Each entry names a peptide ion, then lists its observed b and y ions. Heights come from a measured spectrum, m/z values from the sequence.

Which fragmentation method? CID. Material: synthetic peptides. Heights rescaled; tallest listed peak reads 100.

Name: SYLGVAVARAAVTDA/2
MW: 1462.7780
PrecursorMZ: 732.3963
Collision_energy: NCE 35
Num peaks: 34
205.082 1 y2
251.103 1 b2
306.130 26 y3
352.190 1 y7^2+
364.187 2 b3
405.198 33 y4
421.208 3 b4
437.243 1 y9^2+
459.264 2 b9^2+
476.235 5 y5
494.782 2 b10^2+
520.277 10 b5
522.296 2 y11^2+
530.301 13 b11^2+
547.272 8 y6
579.835 27 b12^2+
591.314 7 b6
607.349 9 y13^2+
630.359 54 b13^2+
687.872 76 b14^2+
690.382 13 b7
703.373 25 y7
761.419 8 b8
774.410 25 y8
873.479 15 y9
917.520 20 b9
944.516 26 y10
988.557 16 b10
1043.584 3 y11
1059.595 100 b11
1100.606 7 y12
1158.663 98 b12
1213.690 2 y13
1259.711 6 b13

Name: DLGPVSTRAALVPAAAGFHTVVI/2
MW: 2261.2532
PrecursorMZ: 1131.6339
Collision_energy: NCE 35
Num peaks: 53
330.239 1 y3
383.193 1 b4
431.286 1 y4
482.261 1 b5
541.304 1 b11^2+
541.803 1 y11^2+
568.345 4 y5
569.293 2 b6
591.338 1 y12^2+
639.364 1 b13^2+
670.341 1 b7
683.398 1 y14^2+
710.401 2 b15^2+
715.414 1 y6
745.920 1 b16^2+
772.435 2 y7
774.431 3 b17^2+
796.967 1 y16^2+
826.442 3 b8
843.472 5 y8
847.965 3 b18^2+
891.007 2 y18^2+
897.479 4 b9
914.509 3 y9
916.494 30 b19^2+
940.541 1 y19^2+
967.018 55 b20^2+
968.516 16 b10
985.547 3 y10
989.068 2 y20^2+
1016.552 78 b21^2+
1017.578 29 y21^2+
1066.087 86 b22^2+
1074.120 38 y22^2+
1081.600 15 b11
1082.599 67 y11
1180.668 100 b12
1181.668 69 y12
1277.721 1 b13
1294.752 3 y13
1348.758 6 b14
1365.789 1 y14
1419.795 9 b15
1436.826 1 y15
1490.833 11 b16
1547.854 4 b17
1592.927 1 y16
1693.975 1 y17
1694.922 13 b18
1781.007 1 y18
1831.981 1 b19
1933.029 1 b20
1977.128 1 y20

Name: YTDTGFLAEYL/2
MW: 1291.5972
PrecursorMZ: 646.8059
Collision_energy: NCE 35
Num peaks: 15
265.118 15 b2
295.165 48 y2
424.208 13 y3
481.193 13 b4
495.245 79 y4
538.214 17 b5
608.329 100 y5
685.283 70 b6
755.397 5 y6
798.367 77 b7
812.419 19 y7
869.404 51 b8
913.467 3 y8
998.447 71 b9
1161.510 38 b10

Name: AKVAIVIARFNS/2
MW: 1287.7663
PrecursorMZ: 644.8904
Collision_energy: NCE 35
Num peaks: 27
200.139 3 b2
220.093 2 y2
299.208 5 b3
348.244 1 b7^2+
354.195 1 y6^2+
367.161 2 y3
370.245 7 b4
461.813 3 b9^2+
483.329 21 b5
523.262 15 y4
535.348 61 b10^2+
545.324 3 y10^2+
582.397 68 b6
592.369 100 b11^2+
594.299 18 y5
609.372 5 y11^2+
695.481 10 b7
707.383 25 y6
766.519 8 b8
806.452 35 y7
919.536 18 y8
922.620 11 b9
990.573 15 y9
1069.688 11 b10
1089.641 12 y10
1183.731 2 b11
1217.736 1 y11

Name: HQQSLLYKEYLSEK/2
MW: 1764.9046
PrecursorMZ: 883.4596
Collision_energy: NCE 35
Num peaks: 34
266.125 10 b2
276.155 2 y2
363.187 23 y3
394.183 10 b3
448.740 2 y7^2+
476.271 15 y4
481.215 4 b4
530.271 3 y8^2+
564.296 10 b9^2+
594.299 21 b5
639.335 90 y5
643.356 2 y10^2+
645.828 12 b10^2+
686.872 6 y11^2+
702.370 22 b11^2+
707.383 64 b6
745.886 7 b12^2+
768.377 45 y6
810.407 38 b13^2+
814.930 100 y13^2+
870.447 50 b7
896.472 37 y7
998.542 15 b8
1059.536 68 y8
1127.584 18 b9
1172.620 45 y9
1285.704 22 y10
1290.648 17 b10
1372.736 43 y11
1403.732 37 b11
1490.764 10 b12
1500.794 69 y12
1619.806 3 b13
1628.853 4 y13

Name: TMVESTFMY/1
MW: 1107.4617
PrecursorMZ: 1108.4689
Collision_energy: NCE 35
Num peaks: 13
313.122 1 y2
332.164 3 b3
460.190 2 y3
461.206 12 b4
548.238 7 b5
561.238 3 y4
648.270 9 y5
649.286 23 b6
777.312 12 y6
796.355 61 b7
876.381 11 y7
927.395 100 b8
1007.421 1 y8

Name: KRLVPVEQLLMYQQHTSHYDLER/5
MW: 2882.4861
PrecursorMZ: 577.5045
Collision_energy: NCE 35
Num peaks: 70
166.457 1 b4^3+
175.119 4 y1
209.126 2 y3^2+
249.182 2 b4^2+
278.136 1 y6^3+
285.203 3 b2
297.708 4 b5^2+
304.162 2 y2
307.147 1 y7^3+
317.531 1 b8^3+
347.242 20 b6^2+
348.172 7 y5^2+
355.226 3 b9^3+
386.516 2 y9^3+
392.920 4 b10^3+
398.287 8 b3
411.763 18 b7^2+
416.701 4 y6^2+
417.246 16 y3
429.202 3 y10^3+
436.600 2 b11^3+
460.217 5 y7^2+
475.793 20 b8^2+
497.356 22 b4
510.741 9 y8^2+
532.273 76 y4
532.335 76 b9^2+
533.641 16 b13^3+
569.923 44 y13^3+
579.270 1 y9^2+
588.877 16 b10^2+
594.409 5 b5
607.618 100 y14^3+
643.300 12 y10^2+
645.312 51 y15^3+
654.397 11 b11^2+
684.707 10 b17^3+
687.999 33 y16^3+
693.477 24 b6
695.336 17 y5
707.329 12 y11^2+
731.013 29 y17^3+
735.929 10 b12^2+
784.748 5 b19^3+
788.861 44 y12^2+
796.386 5 y19^3+
799.958 7 b13^2+
822.520 13 b7
829.409 3 y20^3+
832.395 3 y6
854.381 35 y13^2+
903.799 1 b22^3+
910.923 13 y14^2+
919.427 3 y7
932.517 1 b15^2+
950.578 3 b8
967.465 6 y15^2+
1020.474 2 y8
1026.557 3 b17^2+
1031.494 1 y16^2+
1063.662 1 b9
1096.016 1 y17^2+
1145.550 1 y18^2+
1157.533 1 y9
1176.618 1 b19^2+
1176.746 1 b10
1243.610 1 y20^2+
1285.592 1 y10
1290.673 1 b21^2+
1307.787 1 b11

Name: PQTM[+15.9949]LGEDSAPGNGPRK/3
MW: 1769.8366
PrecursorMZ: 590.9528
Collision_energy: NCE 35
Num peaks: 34
200.637 2 y3^2+
226.119 13 b2
229.148 1 y4^2+
286.169 2 y5^2+
303.214 3 y2
327.166 7 b3
363.206 76 y7^2+
398.725 7 y8^2+
400.267 4 y3
442.241 27 y9^2+
457.288 10 y4
474.202 11 b4
499.754 14 y10^2+
564.276 28 y11^2+
571.331 14 y5
587.286 1 b5
628.353 13 y6
644.307 7 b6
649.328 5 y13^2+
722.846 20 y14^2+
725.405 97 y7
773.350 100 b7
773.370 100 y15^2+
796.442 4 y8
812.873 10 b16^2+
837.399 23 y16^2+
883.474 3 y9
888.377 15 b8
975.409 6 b9
998.501 2 y10
1046.446 13 b10
1127.544 1 y11
1184.565 1 y12
1297.650 1 y13